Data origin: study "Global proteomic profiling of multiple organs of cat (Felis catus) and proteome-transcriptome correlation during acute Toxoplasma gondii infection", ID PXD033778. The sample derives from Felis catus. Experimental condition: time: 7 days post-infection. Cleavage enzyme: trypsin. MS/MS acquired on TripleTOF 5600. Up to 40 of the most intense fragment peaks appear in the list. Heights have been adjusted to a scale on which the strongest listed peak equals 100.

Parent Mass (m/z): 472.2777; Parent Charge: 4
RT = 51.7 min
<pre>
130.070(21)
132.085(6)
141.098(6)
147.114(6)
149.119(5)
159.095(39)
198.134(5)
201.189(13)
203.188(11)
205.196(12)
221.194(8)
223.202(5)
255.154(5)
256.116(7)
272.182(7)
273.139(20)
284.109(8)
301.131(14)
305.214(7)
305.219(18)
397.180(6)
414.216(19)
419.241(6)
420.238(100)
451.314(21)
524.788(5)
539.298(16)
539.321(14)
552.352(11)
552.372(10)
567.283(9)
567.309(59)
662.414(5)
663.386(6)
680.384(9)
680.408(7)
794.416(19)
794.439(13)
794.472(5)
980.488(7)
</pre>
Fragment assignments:
451.314 → y1
552.372 → y2
420.238 → b1
567.309 → b2
680.384 → b3
794.439 → b4
662.414 → y3-H2O
663.386 → y3-NH3
539.321 → a2
301.131 → internal NW
414.216 → internal INW
305.214 → whole tag
Hits: {"[iTRAQ8plex]-DFINWLLQTK[iTRAQ8plex]": 0.99}
Formula: C75[13C]14H140N20[15N]2O22 | Error: -5.6 ppm | Cleavages seen: 6 of 9